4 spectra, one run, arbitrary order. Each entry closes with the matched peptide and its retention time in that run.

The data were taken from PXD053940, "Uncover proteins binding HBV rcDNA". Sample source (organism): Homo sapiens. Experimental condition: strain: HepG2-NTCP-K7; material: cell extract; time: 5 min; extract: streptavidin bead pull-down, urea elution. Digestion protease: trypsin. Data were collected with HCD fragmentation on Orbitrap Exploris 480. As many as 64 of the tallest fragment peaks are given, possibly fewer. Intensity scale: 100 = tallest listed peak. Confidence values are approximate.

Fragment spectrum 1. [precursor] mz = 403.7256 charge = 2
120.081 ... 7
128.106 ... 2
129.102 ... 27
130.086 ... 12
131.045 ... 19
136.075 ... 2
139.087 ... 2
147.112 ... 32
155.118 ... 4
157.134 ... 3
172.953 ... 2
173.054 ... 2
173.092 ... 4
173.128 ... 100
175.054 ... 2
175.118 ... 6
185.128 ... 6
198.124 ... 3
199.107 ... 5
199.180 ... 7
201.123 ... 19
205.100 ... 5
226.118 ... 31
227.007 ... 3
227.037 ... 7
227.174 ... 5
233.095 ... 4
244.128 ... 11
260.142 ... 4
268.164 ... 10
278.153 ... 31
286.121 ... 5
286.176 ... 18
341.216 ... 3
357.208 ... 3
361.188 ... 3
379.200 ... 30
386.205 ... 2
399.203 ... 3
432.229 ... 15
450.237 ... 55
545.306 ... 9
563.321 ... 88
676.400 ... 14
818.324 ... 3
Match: (carb)-SLLATMK
Posterior probability: 90%
Ions assigned:
120.081 ... 7 "none"
128.106 ... 2 "none"
129.102 ... 27 "y1-H2O"
130.086 ... 12 "y1-NH3"
131.045 ... 19 "b1"
136.075 ... 2 "none"
139.087 ... 2 "none"
147.112 ... 32 "y1"
155.118 ... 4 "none"
157.134 ... 3 "internal LA-CO"
172.953 ... 2 "none"
173.054 ... 2 "none"
173.092 ... 4 "internal AT"
173.128 ... 100 "none"
175.054 ... 2 "none"
175.118 ... 6 "none"
185.128 ... 6 "internal LA"
198.124 ... 3 "none"
199.107 ... 5 "none"
199.180 ... 7 "internal LL-CO"
201.123 ... 19 "none"
205.100 ... 5 "internal TM-CO"
226.118 ... 31 "b2-H2O"
227.007 ... 3 "none"
227.037 ... 7 "none"
227.174 ... 5 "internal LL"
233.095 ... 4 "internal TM"
244.128 ... 11 "b2"
260.142 ... 4 "y2-H2O"
268.164 ... 10 "internal LAT-H2O"
278.153 ... 31 "y2"
286.121 ... 5 "none"
286.176 ... 18 "internal LAT"
341.216 ... 3 "none"
357.208 ... 3 "none"
361.188 ... 3 "y3-H2O"
379.200 ... 30 "y3"
386.205 ... 2 "none"
399.203 ... 3 "none"
432.229 ... 15 "y4-H2O"
450.237 ... 55 "y4"
545.306 ... 9 "y5-H2O"
563.321 ... 88 "y5"
676.400 ... 14 "y6"
818.324 ... 3 "none"
Elution time: 51.9 minutes

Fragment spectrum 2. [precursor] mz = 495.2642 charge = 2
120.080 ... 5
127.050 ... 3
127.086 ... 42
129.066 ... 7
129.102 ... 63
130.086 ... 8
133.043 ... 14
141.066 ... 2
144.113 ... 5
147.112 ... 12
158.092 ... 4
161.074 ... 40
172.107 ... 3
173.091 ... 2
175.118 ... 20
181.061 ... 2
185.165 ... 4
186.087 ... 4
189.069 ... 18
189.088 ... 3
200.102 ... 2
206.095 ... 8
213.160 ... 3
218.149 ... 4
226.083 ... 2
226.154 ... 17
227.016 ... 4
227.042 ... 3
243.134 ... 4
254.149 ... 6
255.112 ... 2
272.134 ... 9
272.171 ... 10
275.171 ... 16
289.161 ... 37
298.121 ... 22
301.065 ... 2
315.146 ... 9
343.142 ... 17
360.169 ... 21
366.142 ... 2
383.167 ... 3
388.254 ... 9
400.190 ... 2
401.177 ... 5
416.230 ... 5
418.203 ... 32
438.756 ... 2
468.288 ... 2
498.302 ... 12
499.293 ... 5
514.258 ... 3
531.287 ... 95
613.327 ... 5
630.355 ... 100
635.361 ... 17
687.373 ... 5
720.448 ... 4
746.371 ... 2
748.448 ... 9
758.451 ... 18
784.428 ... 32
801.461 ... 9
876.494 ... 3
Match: GMK(carb)VIENR
Posterior probability: 85%
Alternatives: none of these (prob. 15%)
Ions assigned:
120.080 ... 5 "none"
127.050 ... 3 "none"
127.086 ... 42 "none"
129.066 ... 7 "none"
129.102 ... 63 "none"
130.086 ... 8 "none"
133.043 ... 14 "none"
141.066 ... 2 "none"
144.113 ... 5 "none"
147.112 ... 12 "none"
158.092 ... 4 "y1-NH3"
161.074 ... 40 "a2"
172.107 ... 3 "none"
173.091 ... 2 "none"
175.118 ... 20 "y1"
181.061 ... 2 "none"
185.165 ... 4 "internal VI-CO"
186.087 ... 4 "none"
189.069 ... 18 "b2"
189.088 ... 3 "none"
200.102 ... 2 "none"
206.095 ... 8 "none"
213.160 ... 3 "internal VI"
218.149 ... 4 "none"
226.083 ... 2 "none"
226.154 ... 17 "none"
227.016 ... 4 "none"
227.042 ... 3 "none"
243.134 ... 4 "internal IE"
254.149 ... 6 "none"
255.112 ... 2 "none"
272.134 ... 9 "y2-NH3"
272.171 ... 10 "none"
275.171 ... 16 "none"
289.161 ... 37 "y2"
298.121 ... 22 "none"
301.065 ... 2 "none"
315.146 ... 9 "none"
343.142 ... 17 "b3-NH3"
360.169 ... 21 "b3"
366.142 ... 2 "none"
383.167 ... 3 "none"
388.254 ... 9 "none"
400.190 ... 2 "y3-H2O"
401.177 ... 5 "y3-NH3"
416.230 ... 5 "none"
418.203 ... 32 "y3"
438.756 ... 2 "none"
468.288 ... 2 "none"
498.302 ... 12 "none"
499.293 ... 5 "none"
514.258 ... 3 "y4-NH3"
531.287 ... 95 "y4"
613.327 ... 5 "y5-NH3"
630.355 ... 100 "y5"
635.361 ... 17 "none"
687.373 ... 5 "none"
720.448 ... 4 "none"
746.371 ... 2 "none"
748.448 ... 9 "none"
758.451 ... 18 "none"
784.428 ... 32 "y6-NH3"
801.461 ... 9 "y6"
876.494 ... 3 "none"
Elution time: 20.3 minutes

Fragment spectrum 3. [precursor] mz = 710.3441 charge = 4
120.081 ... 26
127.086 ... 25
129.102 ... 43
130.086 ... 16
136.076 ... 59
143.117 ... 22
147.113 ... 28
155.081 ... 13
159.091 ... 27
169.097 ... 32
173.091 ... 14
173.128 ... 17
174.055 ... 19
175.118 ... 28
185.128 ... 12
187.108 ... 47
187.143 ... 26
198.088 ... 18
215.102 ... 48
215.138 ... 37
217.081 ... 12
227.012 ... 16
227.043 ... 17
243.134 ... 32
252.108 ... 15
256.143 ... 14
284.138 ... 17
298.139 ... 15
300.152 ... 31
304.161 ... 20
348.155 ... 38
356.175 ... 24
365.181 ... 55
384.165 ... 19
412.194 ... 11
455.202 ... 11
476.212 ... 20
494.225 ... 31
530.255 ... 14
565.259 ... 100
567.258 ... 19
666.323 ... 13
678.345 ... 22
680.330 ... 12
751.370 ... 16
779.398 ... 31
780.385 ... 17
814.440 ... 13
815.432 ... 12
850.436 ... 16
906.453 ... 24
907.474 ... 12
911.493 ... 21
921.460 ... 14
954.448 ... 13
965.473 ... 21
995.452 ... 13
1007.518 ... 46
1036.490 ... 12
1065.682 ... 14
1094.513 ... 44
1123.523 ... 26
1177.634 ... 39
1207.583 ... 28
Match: VDTVNHLADELINSGHSDAATIAEW(diox)K
Posterior probability: 90%
Ions assigned:
120.081 ... 26 "none"
127.086 ... 25 "none"
129.102 ... 43 "y1-H2O"
130.086 ... 16 "y1-NH3"
136.076 ... 59 "none"
143.117 ... 22 "none"
147.113 ... 28 "y1"
155.081 ... 13 "internal AT-H2O"
159.091 ... 27 "immonium W"
169.097 ... 32 "none"
173.091 ... 14 "internal AT"
173.128 ... 17 "none"
174.055 ... 19 "none"
175.118 ... 28 "none"
185.128 ... 12 "internal LA"
187.108 ... 47 "a2"
187.143 ... 26 "internal TI-CO"
198.088 ... 18 "none"
215.102 ... 48 "b2"
215.138 ... 37 "internal TI"
217.081 ... 12 "internal DT"
227.012 ... 16 "none"
227.043 ... 17 "none"
243.134 ... 32 "internal EL"
252.108 ... 15 "internal NH"
256.143 ... 14 "none"
284.138 ... 17 "none"
298.139 ... 15 "b3-H2O"
300.152 ... 31 "internal LAD"
304.161 ... 20 "none"
348.155 ... 38 "y2-NH3"
356.175 ... 24 "none"
365.181 ... 55 "y2"
384.165 ... 19 "none"
412.194 ... 11 "none"
455.202 ... 11 "none"
476.212 ... 20 "y3-H2O"
494.225 ... 31 "y3"
530.255 ... 14 "none"
565.259 ... 100 "y4"
567.258 ... 19 "none"
666.323 ... 13 "b6"
678.345 ... 22 "y5"
680.330 ... 12 "none"
751.370 ... 16 "none"
779.398 ... 31 "b7"
780.385 ... 17 "none"
814.440 ... 13 "none"
815.432 ... 12 "none"
850.436 ... 16 "b8"
906.453 ... 24 "none"
907.474 ... 12 "none"
911.493 ... 21 "none"
921.460 ... 14 "y8"
954.448 ... 13 "none"
965.473 ... 21 "b9"
995.452 ... 13 "none"
1007.518 ... 46 "none"
1036.490 ... 12 "y9"
1065.682 ... 14 "none"
1094.513 ... 44 "b10"
1123.523 ... 26 "y10"
1177.634 ... 39 "none"
1207.583 ... 28 "b11"
Elution time: 67.3 minutes

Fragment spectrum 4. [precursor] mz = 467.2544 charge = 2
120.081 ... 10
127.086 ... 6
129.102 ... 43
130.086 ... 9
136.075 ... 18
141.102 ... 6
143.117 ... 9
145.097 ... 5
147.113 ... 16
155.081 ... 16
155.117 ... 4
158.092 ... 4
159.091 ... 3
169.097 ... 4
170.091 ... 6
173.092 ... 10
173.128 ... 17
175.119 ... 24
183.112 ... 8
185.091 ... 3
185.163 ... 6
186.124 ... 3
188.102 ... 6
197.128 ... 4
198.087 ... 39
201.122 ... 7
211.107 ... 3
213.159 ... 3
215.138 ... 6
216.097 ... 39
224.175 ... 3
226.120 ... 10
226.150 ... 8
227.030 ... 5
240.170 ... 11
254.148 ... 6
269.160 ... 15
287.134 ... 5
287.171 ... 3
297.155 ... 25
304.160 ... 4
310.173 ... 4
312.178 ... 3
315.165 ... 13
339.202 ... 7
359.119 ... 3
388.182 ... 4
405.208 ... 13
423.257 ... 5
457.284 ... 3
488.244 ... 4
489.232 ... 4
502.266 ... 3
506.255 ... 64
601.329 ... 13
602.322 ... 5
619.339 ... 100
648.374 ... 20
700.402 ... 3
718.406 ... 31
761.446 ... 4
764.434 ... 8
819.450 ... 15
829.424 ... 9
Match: (carb)-ATVLTTER
Posterior probability: 90%
Ions assigned:
120.081 ... 10 "none"
127.086 ... 6 "none"
129.102 ... 43 "none"
130.086 ... 9 "none"
136.075 ... 18 "none"
141.102 ... 6 "none"
143.117 ... 9 "none"
145.097 ... 5 "none"
147.113 ... 16 "none"
155.081 ... 16 "none"
155.117 ... 4 "none"
158.092 ... 4 "y1-NH3"
159.091 ... 3 "none"
169.097 ... 4 "none"
170.091 ... 6 "none"
173.092 ... 10 "none"
173.128 ... 17 "internal TV-CO"
175.119 ... 24 "y1"
183.112 ... 8 "internal TV-H2O"
185.091 ... 3 "none"
185.163 ... 6 "internal VL-CO"
186.124 ... 3 "none"
188.102 ... 6 "a2"
197.128 ... 4 "internal LT-H2O"
198.087 ... 39 "b2-H2O"
201.122 ... 7 "internal TV"
211.107 ... 3 "none"
213.159 ... 3 "internal VL"
215.138 ... 6 "internal LT"
216.097 ... 39 "b2"
224.175 ... 3 "none"
226.120 ... 10 "none"
226.150 ... 8 "none"
227.030 ... 5 "none"
240.170 ... 11 "none"
254.148 ... 6 "none"
269.160 ... 15 "none"
287.134 ... 5 "y2-NH3"
287.171 ... 3 "a3"
297.155 ... 25 "b3-H2O"
304.160 ... 4 "y2"
310.173 ... 4 "y5^2+"
312.178 ... 3 "none"
315.165 ... 13 "b3"
339.202 ... 7 "none"
359.119 ... 3 "none"
388.182 ... 4 "y3-NH3"
405.208 ... 13 "y3"
423.257 ... 5 "none"
457.284 ... 3 "none"
488.244 ... 4 "y4-H2O"
489.232 ... 4 "y4-NH3"
502.266 ... 3 "none"
506.255 ... 64 "y4"
601.329 ... 13 "y5-H2O"
602.322 ... 5 "none"
619.339 ... 100 "y5"
648.374 ... 20 "none"
700.402 ... 3 "y6-H2O"
718.406 ... 31 "y6"
761.446 ... 4 "none"
764.434 ... 8 "none"
819.450 ... 15 "y7"
829.424 ... 9 "none"
Elution time: 34.7 minutes